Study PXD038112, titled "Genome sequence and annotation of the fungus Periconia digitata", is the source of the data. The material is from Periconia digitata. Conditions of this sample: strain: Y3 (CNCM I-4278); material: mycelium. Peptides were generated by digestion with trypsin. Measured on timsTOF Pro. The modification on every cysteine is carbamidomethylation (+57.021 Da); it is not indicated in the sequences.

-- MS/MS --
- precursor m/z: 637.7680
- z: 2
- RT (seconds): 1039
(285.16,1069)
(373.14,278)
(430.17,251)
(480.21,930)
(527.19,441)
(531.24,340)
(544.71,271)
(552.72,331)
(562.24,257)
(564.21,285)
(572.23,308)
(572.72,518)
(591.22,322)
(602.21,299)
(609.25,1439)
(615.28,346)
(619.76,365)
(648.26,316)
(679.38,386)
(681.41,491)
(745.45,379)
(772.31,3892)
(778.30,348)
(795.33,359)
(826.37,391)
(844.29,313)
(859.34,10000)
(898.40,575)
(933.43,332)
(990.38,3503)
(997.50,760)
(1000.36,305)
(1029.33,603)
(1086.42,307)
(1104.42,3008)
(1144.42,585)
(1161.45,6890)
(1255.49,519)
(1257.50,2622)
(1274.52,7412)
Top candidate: IGNMSYEMSDK
Confidence in the match: 0.99
PTMs: none
Molecular formula: C52H83N13O20S2
Mass error: -8.2 ppm
Share of listed intensity explained: 79%
Backbone bonds with an ion: 7 of 10
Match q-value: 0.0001
Source protein: RRM domain-containing protein (PDIGIT_LOCUS1746, A0A9W4U3T0)
Location: 278-288
Specificity: one end was not made by the enzyme
Order not shown by the fragments: M8-K11
Assignments: 285.16 b3, 430.17 y7^2, 480.21 y4, 552.72 y9^2, 572.23 y10-H2O^2, 572.72 y10-NH3^2, 609.25 y5, 772.31 y6, 778.30 b7-NH3, 795.33 b7, 859.34 y7, 990.38 y8, 1086.42 y9-H2O, 1104.42 y9, 1144.42 y10-NH3, 1161.45 y10, 1274.52 precursor